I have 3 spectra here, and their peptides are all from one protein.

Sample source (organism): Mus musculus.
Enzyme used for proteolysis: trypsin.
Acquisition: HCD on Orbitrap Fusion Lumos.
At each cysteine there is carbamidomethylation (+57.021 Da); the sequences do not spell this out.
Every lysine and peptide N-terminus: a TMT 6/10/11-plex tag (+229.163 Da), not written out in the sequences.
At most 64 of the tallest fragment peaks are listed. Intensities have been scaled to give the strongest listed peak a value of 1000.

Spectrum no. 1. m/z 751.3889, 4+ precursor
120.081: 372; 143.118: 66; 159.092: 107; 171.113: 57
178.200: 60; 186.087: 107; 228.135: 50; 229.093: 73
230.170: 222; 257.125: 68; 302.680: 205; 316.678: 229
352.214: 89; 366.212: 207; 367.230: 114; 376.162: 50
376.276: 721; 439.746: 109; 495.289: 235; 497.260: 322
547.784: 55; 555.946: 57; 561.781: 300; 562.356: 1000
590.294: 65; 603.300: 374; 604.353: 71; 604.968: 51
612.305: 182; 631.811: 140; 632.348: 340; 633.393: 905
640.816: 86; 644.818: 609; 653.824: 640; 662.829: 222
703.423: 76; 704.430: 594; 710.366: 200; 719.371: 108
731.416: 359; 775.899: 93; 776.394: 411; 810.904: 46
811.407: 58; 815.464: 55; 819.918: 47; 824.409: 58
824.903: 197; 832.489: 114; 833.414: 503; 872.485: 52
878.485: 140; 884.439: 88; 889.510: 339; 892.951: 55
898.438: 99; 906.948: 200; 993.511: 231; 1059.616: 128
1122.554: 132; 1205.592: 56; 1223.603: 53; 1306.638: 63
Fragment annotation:
562.356,y2
633.393,y3
376.276,y1
653.824,b9-H2O++
704.430,y4
833.414,b12++
776.394,b11++
603.300,b8-H2O++
120.081,Imm-F
731.416,b4
632.348,b3
889.510,y6
497.260,b6++
561.781,b7++
495.289,b2
993.511,b6
316.678,b3++
662.829,b9++
230.170,whole tag
366.212,b4++
710.366,b10-H2O++
906.948,b13++
824.903,b12-NH3++
612.305,b8++
878.485,b5
1122.554,b7
1059.616,y8
367.230,b1
832.489,y5
439.746,b5++
719.371,b10++
186.087,internal GQ
159.092,Imm-W
898.438,b13-NH3++
703.423,a4
229.093,internal NN
604.353,a3
257.125,internal GQA
143.118,internal GL-CO
1306.638,b9-H2O
824.409,b12-H2O++
171.113,internal GL
555.946,b12+++
1205.592,b8-H2O
815.464,y5-NH3
1223.603,b8
872.485,y6-NH3
604.968,b13+++
228.135,internal LN
376.162,internal NNF
Top candidate: HQHVFDETTLNNFMGLGQAAWK
Match probability: 99%
Runners-up: none in contention

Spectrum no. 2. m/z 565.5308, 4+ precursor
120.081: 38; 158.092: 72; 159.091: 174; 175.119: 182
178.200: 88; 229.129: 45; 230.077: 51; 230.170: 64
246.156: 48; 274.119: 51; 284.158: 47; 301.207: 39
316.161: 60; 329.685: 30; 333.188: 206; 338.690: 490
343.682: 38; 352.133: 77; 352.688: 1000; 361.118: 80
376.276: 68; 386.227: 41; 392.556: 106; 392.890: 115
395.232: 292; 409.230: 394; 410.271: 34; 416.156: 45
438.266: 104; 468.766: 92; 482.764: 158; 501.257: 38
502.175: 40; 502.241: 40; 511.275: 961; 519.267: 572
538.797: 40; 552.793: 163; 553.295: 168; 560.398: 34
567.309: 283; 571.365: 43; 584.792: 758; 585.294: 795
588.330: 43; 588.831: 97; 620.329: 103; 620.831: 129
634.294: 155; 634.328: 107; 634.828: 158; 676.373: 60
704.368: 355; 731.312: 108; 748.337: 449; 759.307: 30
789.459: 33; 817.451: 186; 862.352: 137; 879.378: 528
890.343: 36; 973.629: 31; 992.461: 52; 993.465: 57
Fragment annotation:
352.688,b4++
511.275,b7++
585.294,b8++ M+1
584.792,b8++
519.267,y4
879.378,y7
748.337,y6
409.230,b5++
704.368,b4
567.309,b3
333.188,y3
817.451,b5
175.119,y1
159.091,Imm-W
482.764,b6++
634.828,b9++ M+1
634.294,y5
862.352,y7-NH3
731.312,y6-NH3
634.328,b9++
438.266,b2
361.118,internal MND
352.133,internal FGM[+15.9949]
158.092,y1-NH3
230.170,whole tag
676.373,a4
316.161,y3-NH3
993.465,y8 M+1
992.461,y8
274.119,internal WS
230.077,internal ND
246.156,y2
284.158,b3++
229.129,y2-NH3
416.156,internal NDW
502.241,y4-NH3
301.207,b1
501.257,y4-H2O
120.081,Imm-F
343.682,b4-H2O++
410.271,a2
789.459,a5
Top candidate: AHEHIFGM[+15.9949]VLMNDWSAR
Match probability: 99%
Runners-up: none in contention

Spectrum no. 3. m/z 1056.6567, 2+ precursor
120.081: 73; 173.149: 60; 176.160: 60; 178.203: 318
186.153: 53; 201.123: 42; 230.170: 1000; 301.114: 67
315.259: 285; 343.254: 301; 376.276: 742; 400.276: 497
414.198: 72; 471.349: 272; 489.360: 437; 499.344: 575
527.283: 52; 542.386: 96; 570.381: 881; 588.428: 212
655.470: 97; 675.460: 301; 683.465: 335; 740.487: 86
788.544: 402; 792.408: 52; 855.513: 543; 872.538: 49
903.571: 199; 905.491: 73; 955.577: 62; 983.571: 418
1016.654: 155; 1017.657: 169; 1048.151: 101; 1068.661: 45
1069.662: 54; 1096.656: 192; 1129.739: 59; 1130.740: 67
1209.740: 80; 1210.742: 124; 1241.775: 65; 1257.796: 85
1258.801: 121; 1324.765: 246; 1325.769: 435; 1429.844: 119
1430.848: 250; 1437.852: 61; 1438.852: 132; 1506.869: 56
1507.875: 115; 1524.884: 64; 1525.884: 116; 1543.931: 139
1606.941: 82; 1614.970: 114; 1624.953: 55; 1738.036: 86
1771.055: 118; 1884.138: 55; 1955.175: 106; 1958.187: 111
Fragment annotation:
230.170,whole tag
570.381,b4
376.276,y1
499.344,b3
855.513,b7
400.276,b2
489.360,y2
983.571,b8
788.544,y5
683.465,b5
343.254,b1
675.460,y4
315.259,a1
471.349,a3
1324.765,b11
588.428,y3
903.571,y6
1096.656,b9
1017.657,y7 M+1
1016.654,y7
1258.801,y9 M+1
1429.844,y11
1525.884,b13 M+1
1048.151,prec-NH3++
655.470,a5
542.386,a4
740.487,b6
1257.796,y9
1209.740,b10
414.198,internal IGDQ
301.114,internal GDQ
1130.740,y8 M+1
1524.884,b13
955.577,a8
1437.852,b12
1129.739,y8
1506.869,b13-H2O
1069.662,a9 M+1
1068.661,a9
201.123,internal LS
Top candidate: IGVAIGDQILDLSVIK
Match probability: 99%
Runners-up: none in contention

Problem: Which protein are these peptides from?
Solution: Fumarylacetoacetase (Fah, P35505).

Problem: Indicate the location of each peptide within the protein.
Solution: IGVAIGDQILDLSVIK (32-47), HQHVFDETTLNNFMGLGQAAWK (58-79), AHEHIFGMVLMNDWSAR (221-237).

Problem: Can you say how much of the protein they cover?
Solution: Coverage 13% (55/419 residues).